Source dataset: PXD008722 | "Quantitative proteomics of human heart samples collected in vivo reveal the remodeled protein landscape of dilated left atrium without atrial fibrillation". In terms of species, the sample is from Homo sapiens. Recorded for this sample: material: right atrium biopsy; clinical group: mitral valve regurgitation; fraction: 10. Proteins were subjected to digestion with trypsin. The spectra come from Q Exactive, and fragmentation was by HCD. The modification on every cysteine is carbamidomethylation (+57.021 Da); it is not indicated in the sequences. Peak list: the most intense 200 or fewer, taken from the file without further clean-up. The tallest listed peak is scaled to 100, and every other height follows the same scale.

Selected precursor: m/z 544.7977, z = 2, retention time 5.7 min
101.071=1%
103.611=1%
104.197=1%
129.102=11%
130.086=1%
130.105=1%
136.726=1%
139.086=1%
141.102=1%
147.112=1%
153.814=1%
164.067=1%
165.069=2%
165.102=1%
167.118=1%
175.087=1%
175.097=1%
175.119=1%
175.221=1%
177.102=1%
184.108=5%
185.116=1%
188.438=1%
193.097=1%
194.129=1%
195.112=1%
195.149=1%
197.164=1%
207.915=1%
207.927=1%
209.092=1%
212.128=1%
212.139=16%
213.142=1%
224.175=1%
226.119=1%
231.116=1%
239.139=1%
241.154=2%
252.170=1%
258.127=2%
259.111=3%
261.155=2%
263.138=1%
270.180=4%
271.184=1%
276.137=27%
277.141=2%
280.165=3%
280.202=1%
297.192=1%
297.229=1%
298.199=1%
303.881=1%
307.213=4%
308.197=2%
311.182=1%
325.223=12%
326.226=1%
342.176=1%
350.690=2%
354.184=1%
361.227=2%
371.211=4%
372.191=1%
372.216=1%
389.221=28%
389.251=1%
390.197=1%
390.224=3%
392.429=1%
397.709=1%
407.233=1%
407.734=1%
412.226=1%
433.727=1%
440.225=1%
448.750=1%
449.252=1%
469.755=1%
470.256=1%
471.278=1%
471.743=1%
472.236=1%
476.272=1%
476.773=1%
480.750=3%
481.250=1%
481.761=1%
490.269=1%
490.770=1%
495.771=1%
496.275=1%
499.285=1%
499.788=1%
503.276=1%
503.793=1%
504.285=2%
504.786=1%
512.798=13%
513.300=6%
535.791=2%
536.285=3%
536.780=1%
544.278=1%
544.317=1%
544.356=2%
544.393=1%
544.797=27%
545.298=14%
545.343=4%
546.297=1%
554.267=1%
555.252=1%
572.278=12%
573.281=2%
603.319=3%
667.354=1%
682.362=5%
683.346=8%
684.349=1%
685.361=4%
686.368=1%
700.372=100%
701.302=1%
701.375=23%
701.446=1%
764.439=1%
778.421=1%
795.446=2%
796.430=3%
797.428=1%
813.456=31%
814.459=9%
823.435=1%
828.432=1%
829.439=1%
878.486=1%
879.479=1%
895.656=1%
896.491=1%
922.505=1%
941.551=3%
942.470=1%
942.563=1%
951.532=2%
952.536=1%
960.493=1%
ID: M(+15.99)KLPGRENK [0.99]
Mods: oxidation on M1
Elemental formula: C45H81N15O14S
Calculated monoisotopic mass: 1087.5808 Da
Mass error: +0.0 ppm
Explained intensity: 79%
Bond coverage: 7 of 8
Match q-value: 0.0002
Protein: Large ribosomal subunit protein eL18 (RPL18, Q07020)
Organism: Homo sapiens
Measured neutral mass: 1087.581 Da
Order not shown by the fragments: G5-R6
Fragment matches:
| m/z | ion |
|---|---|
| 129.102 | y1-H2O |
| 130.086 | y1-NH3 |
| 130.105 | y1-H2O M+1 |
| 147.112 | y1 |
| 212.139 | b2-CH4SO |
| 213.142 | b2-CH4SO M+1 |
| 258.127 | b2-H2O |
| 259.111 | b2-NH3 |
| 261.155 | y2 |
| 276.137 | b2 |
| 277.141 | b2 M+1 |
| 311.182 | PGR internal |
| 325.223 | b3-CH4SO |
| 326.226 | b3-CH4SO M+1 |
| 342.176 | y6-NH3^2+ |
| 350.690 | y6^2+ |
| 361.227 | a3 |
| 371.211 | b3-H2O |
| 372.191 | b3-NH3 |
| 372.216 | b3-H2O M+1 |
| 389.221 | b3 |
| 390.197 | y3 |
| 390.224 | b3 M+1 |
| 407.233 | y7^2+ |
| 407.734 | y7^2+ M+1 |
| 440.225 | PGRE internal |
| 471.278 | y8^2+ |
| 471.743 | b8^2+ |
| 512.798 | prec-CH4SO^2+ |
| 513.300 | prec-CH4SO^2+ M+1 |
| 535.791 | prec-H2O^2+ |
| 536.285 | prec-NH3^2+ |
| 544.797 | prec^2+ |
| 545.298 | prec^2+ M+1 |
| 554.267 | PGREN internal |
| 603.319 | y5 |
| 683.346 | y6-NH3 |
| 684.349 | y6-NH3 M+1 |
| 700.372 | y6 |
| 701.375 | y6 M+1 |
| 764.439 | b7-CH4SO |
| 795.446 | y7-H2O |
| 796.430 | y7-NH3 |
| 797.428 | y7-NH3 M+1 |
| 813.456 | y7 |
| 814.459 | y7 M+1 |
| 828.432 | b7 |
| 829.439 | b7 M+1 |
| 878.486 | b8-CH4SO |
| 941.551 | y8 |
| 942.563 | y8 M+1 |